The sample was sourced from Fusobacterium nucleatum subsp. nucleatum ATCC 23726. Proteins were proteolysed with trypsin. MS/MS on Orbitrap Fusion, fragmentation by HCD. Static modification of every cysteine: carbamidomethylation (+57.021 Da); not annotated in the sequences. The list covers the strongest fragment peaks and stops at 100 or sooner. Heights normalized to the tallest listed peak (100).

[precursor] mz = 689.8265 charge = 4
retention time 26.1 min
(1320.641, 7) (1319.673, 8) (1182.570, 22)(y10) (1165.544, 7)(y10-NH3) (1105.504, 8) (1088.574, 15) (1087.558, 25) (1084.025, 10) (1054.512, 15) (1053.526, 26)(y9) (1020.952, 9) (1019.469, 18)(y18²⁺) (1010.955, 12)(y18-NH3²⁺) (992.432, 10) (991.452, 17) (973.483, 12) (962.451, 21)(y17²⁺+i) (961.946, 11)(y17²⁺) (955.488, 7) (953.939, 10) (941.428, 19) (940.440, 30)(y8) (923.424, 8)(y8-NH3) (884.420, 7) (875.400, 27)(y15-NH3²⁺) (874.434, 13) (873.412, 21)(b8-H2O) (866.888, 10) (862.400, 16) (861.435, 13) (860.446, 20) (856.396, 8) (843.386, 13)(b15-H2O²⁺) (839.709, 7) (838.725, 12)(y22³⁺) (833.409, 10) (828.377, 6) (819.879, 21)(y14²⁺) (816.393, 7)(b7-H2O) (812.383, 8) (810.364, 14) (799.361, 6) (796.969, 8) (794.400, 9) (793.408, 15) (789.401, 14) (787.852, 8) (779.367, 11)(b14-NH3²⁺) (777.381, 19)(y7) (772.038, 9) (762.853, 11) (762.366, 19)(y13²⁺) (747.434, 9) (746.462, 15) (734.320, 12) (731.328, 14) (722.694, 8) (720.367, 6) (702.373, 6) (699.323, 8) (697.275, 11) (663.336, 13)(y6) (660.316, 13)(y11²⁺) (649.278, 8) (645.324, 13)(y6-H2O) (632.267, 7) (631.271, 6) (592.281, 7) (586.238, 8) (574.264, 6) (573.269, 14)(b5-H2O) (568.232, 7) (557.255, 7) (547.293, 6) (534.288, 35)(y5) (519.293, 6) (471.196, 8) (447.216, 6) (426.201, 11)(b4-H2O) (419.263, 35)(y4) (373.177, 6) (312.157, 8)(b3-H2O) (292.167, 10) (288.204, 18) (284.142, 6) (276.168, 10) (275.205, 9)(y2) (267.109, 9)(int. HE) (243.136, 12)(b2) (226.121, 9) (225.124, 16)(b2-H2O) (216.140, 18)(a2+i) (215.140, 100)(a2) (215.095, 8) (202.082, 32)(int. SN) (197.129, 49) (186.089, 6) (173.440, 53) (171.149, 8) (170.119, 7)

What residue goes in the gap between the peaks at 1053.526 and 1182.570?
Spacing 129.044 -> glutamate (E), residue mass 129.043.

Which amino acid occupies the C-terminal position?
Residue: lysine (K).

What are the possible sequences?
EISNFKDGVQDGFHEIYNEDGSKK 0.99

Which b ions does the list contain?
b2.

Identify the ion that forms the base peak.
Peak at m/z 215.140, assigned a2: the first 2 residues (EI), charge 1+, minus CO.